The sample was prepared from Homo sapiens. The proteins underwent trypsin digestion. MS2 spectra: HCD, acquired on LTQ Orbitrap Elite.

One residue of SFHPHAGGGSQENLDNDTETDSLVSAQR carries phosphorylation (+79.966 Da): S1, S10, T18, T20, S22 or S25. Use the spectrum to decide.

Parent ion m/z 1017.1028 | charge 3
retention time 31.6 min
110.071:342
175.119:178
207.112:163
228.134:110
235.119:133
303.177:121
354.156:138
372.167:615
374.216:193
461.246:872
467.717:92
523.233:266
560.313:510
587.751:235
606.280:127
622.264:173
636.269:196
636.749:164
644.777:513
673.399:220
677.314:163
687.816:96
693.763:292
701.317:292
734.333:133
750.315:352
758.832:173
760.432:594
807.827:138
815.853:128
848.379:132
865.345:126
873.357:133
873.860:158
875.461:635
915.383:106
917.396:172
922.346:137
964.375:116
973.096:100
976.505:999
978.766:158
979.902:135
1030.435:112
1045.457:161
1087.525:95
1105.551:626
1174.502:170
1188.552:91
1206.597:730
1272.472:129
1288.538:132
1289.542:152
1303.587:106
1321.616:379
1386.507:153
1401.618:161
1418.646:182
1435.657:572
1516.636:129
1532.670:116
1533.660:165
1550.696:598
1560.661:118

The fragment evidence, y11 at 1206.597, y13 at 1435.657 and y14 at 1550.696, agrees with S10 but not with T18. b3 at 372.167, b6 at 677.314 and b7 at 734.333 can be explained by S10 but not by S1. ion(s): y9 at 976.505, y10 at 1105.551 and y11 at 1206.597 | fits: S10 | does not fit: T20. The answer is S10, corresponding to SFHPHAGGGS[Phospho]QENLDNDTETDSLVSAQR.

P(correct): 99%
Peak labels: [(175.119, "y1"), (303.177, "y2"), (374.216, "y3"), (461.246, "y4"), (560.313, "y5"), (673.399, "y6"), (760.432, "y7"), (875.461, "y8"), (976.505, "y9"), (1105.551, "y10"), (1206.597, "y11"), (1321.616, "y12"), (1435.657, "y13"), (1550.696, "y14"), (372.167, "b3"), (606.280, "b5"), (677.314, "b6"), (734.333, "b7"), (848.379, "b9"), (1272.472, "b12"), (636.749, "b12 2+"), (1386.507, "b13"), (693.763, "b13 2+"), (750.315, "b14 2+"), (807.827, "b15 2+"), (922.346, "b17 2+"), (1087.525, "y10-H2O"), (1418.646, "y13-NH3"), (1532.670, "y14-H2O"), (1533.660, "y14-NH3"), (354.156, "b3-H2O"), (917.396, "b10-H3PO4"), (1045.457, "b11-H3PO4"), (523.233, "b11-H3PO4 2+"), (1174.502, "b12-H3PO4"), (587.751, "b12-H3PO4 2+"), (1288.538, "b13-H3PO4"), (644.777, "b13-H3PO4 2+"), (1401.618, "b14-H3PO4"), (701.317, "b14-H3PO4 2+"), (1516.636, "b15-H3PO4"), (758.832, "b15-H3PO4 2+"), (815.853, "b16-H3PO4 2+"), (873.357, "b17-H3PO4 2+"), (964.375, "b18-NH3 2+"), (1289.542, "b25-H3PO4 2+"), (207.112, "a2"), (228.134, "internal NL"), (235.119, "internal HP"), (110.071, "Imm-H"), (873.860, "b17-H3PO4 2+ isotope")]